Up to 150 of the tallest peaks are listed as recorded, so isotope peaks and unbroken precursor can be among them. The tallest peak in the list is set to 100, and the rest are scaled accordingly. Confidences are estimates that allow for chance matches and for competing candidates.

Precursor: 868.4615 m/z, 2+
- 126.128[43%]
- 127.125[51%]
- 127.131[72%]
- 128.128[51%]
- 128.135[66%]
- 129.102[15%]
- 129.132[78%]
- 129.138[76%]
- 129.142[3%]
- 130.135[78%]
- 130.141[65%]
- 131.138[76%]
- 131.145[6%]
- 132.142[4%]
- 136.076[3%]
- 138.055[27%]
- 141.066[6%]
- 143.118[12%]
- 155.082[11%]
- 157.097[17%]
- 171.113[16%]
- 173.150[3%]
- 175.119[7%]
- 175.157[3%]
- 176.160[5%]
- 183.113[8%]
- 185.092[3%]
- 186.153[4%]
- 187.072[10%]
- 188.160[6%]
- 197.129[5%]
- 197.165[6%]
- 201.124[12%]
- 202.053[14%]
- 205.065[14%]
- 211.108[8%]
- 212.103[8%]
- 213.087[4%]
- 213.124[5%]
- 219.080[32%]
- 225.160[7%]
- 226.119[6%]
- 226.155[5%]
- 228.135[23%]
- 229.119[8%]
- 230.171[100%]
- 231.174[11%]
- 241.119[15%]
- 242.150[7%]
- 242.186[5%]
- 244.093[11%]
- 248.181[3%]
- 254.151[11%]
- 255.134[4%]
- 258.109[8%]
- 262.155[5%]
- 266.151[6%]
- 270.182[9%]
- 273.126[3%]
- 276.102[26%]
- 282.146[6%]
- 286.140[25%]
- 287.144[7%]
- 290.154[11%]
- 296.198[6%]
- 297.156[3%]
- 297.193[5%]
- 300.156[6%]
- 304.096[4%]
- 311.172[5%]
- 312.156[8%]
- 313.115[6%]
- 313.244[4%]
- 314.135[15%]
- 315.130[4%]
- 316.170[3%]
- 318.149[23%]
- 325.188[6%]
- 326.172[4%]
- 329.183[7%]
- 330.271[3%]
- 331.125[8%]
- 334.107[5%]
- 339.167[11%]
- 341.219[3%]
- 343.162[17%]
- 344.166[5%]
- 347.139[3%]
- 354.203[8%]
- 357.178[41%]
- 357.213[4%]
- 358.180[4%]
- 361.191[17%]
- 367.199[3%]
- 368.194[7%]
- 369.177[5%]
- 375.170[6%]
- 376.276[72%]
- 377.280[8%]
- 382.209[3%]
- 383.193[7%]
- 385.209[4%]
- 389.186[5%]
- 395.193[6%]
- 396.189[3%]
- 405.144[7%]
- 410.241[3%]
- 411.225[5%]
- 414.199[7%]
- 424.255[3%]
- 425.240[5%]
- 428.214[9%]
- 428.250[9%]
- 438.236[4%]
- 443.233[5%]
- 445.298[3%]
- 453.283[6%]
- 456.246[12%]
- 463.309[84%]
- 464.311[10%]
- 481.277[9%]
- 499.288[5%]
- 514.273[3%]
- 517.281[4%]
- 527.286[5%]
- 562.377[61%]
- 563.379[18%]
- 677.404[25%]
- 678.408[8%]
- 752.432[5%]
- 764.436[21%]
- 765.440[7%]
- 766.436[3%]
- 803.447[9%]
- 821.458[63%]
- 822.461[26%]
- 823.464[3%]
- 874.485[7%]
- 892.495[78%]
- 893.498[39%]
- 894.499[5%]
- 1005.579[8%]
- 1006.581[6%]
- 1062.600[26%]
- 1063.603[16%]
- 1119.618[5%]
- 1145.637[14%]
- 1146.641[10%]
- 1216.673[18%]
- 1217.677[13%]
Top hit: ADIGVAM(+15.99)GIAGSDVSK(+229.16)
Assignment confidence: 0.99
Modified residues: oxidation on M7 and a TMT 6/10/11-plex tag on K16 | Elemental formula: C70[13C]4H127N18[15N]O26S | Calculated monoisotopic mass: 1734.9025 Da | Precursor error: +3.4 ppm | Explained intensity: 74% | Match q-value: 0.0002 | Source protein: Sodium/potassium-transporting ATPase subunit alpha-3 (Atp1a3, Q6PIC6) | Residues: 718-733 | Species: Mus musculus | Precursor neutral mass: 1734.908 Da | Order not shown by the fragments: A1-D2
Matched peaks: tag reporter = 126.128 | tag reporter = 127.125 | tag reporter = 127.131 | tag reporter = 128.128 | tag reporter = 128.135 | tag reporter = 129.132 | tag reporter = 129.138 | tag reporter = 129.142 | tag reporter = 130.135 | tag reporter = 130.141 | tag reporter = 131.138 | tag reporter = 131.145 | tag reporter isotope = 132.142 | b2+ = 187.072 | internal GVA = 228.135 | intact tag = 230.171 | intact tag isotope = 231.174 | internal GIA = 242.150 | internal IGV = 270.182 | internal AM(+15.99)G = 276.102 | b3-H2O+ = 282.146 | internal DIG = 286.140 | internal DIG isotope = 287.144 | b3+ = 300.156 | internal VAM(+15.99) = 318.149 | a4+ = 329.183 | internal AGSD = 331.125 | b4-H2O+ = 339.167 | internal IGVA = 341.219 | b4+ = 357.178 | b4+ isotope = 358.180 | internal GVAM(+15.99) = 375.170 | y1+ = 376.276 | y1+ isotope = 377.280 | internal DIGV = 385.209 | internal AM(+15.99)GI = 389.186 | a5+ = 428.250 | b5-H2O+ = 438.236 | y2-H2O+ = 445.298 | b5+ = 456.246 | y2+ = 463.309 | y2+ isotope = 464.311 | a6+ = 499.288 | b6+ = 527.286 | y3+ = 562.377 | y3+ isotope = 563.379 | y4+ = 677.404 | y4+ isotope = 678.408 | y5+ = 764.436 | y5+ isotope = 765.440 | y6-H2O+ = 803.447 | y6+ = 821.458 | y6+ isotope = 822.461 | y6+ 2nd isotope = 823.464 | y7-H2O+ = 874.485 | y7+ = 892.495 | y7+ isotope = 893.498 | y7+ 2nd isotope = 894.499 | y8+ = 1005.579 | y8+ isotope = 1006.581 | y9+ = 1062.600 | y9+ isotope = 1063.603 | y10-CH4SO+ = 1145.637 | y10-CH4SO+ isotope = 1146.641 | y11-CH4SO+ = 1216.673 | y11-CH4SO+ isotope = 1217.677

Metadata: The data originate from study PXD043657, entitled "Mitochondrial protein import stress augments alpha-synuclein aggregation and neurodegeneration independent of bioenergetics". Organism: Mus musculus. Sample conditions: material: spinal cord, Triton X-100 insoluble fraction; extract: 0.5% Triton X-100 insoluble fraction. Protease used: trypsin. Note that the instrument was Orbitrap Fusion Lumos.